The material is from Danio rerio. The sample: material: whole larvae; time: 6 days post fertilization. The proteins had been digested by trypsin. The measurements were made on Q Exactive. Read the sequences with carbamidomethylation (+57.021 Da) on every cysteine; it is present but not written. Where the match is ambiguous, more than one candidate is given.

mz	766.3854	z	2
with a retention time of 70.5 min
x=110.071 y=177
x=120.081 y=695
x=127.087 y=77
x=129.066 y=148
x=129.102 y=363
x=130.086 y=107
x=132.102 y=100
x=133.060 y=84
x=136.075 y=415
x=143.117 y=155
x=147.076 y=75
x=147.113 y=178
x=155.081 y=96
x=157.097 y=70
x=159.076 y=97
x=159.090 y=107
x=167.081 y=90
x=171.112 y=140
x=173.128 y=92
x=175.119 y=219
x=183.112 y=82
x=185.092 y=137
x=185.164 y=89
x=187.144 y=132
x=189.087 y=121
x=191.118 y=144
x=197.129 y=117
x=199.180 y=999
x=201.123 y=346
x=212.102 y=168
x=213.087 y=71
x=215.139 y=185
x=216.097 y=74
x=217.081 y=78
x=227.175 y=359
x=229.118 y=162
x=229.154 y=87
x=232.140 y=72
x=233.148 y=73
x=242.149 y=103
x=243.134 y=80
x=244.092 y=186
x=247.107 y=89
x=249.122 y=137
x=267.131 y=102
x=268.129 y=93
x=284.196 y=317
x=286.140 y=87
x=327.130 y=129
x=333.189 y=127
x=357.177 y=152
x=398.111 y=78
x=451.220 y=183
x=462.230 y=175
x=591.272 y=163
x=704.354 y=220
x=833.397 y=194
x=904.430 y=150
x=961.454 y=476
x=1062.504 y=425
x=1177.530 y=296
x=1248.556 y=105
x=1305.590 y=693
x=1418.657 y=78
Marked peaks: 175.119 (y1), 232.140 (y2), 333.189 (y3), 462.230 (y4), 591.272 (y5), 704.354 (y6), 833.397 (y7), 904.430 (y8), 961.454 (y9), 1062.504 (y10), 1177.530 (y11), 1248.556 (y12), 1305.590 (y13), 227.175 (b2), 284.196 (b3), 199.180 (a2), 129.066 (GA internal), 143.117 (LG-CO internal), 159.076 (TG internal), 171.112 (LG internal), 189.087 (DT-CO internal), 215.139 (EL-CO internal), 217.081 (DT internal), 242.149 (LGA internal), 243.134 (EL internal), 244.092 (GAD internal), 357.177 (LGAD internal)
Candidates:
- ILGADTGAELEETGR (99%)
Mods: none
Formula: C63H106N18O26
Error: +2.4 ppm
Share of listed intensity explained: 54%
Backbone bonds with an ion: 13 of 14
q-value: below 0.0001
Order not shown by the fragments: none